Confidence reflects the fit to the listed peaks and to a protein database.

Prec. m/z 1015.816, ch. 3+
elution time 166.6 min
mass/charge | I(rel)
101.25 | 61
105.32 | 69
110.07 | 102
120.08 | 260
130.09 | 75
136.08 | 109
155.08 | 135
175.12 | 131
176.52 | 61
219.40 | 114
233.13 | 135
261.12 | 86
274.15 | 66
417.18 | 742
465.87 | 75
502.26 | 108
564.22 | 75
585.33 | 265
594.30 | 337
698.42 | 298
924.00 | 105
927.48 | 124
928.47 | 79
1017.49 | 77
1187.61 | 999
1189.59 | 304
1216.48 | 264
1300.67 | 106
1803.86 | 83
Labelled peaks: imm F 120.08; imm Y 136.08; int(GP) 155.08; y1 175.12; int(PGFD) 417.18; b5 564.22; y5 585.33; y10²⁺ 594.30; y6 698.42; y8 927.48; y10 1187.61; b11 1216.48; y11 1300.67
Call: PTSYDGFGPFM[+15.9949]PGFDIIPYNDLPALER
Confidence in the match: 0.90
PTMs: oxidation on M11
Monoisotopic mass: 3044.4266 Da
Share of listed intensity explained: 71%
Bond coverage: 8 of 26
Source protein: Ornithine aminotransferase, mitochondrial (OAT, P04181)
Position in protein: 191-217
Measured neutral mass: 3044.426 Da
Residues the ladder does not order: P1-D5, G6-M11, P12-I16, P18-Y19, N20-D21, P23-E26

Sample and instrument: The sample under study is from Homo sapiens. Sample conditions: strain: primary erythroid progenitor (CFU-E) cells; material: whole cell lysate; clinical group: healthy donor; treatment: unstimulated, growth factor deprived; method: label-free LC-MS/MS, Q Exactive. The data were collected using HCD fragmentation.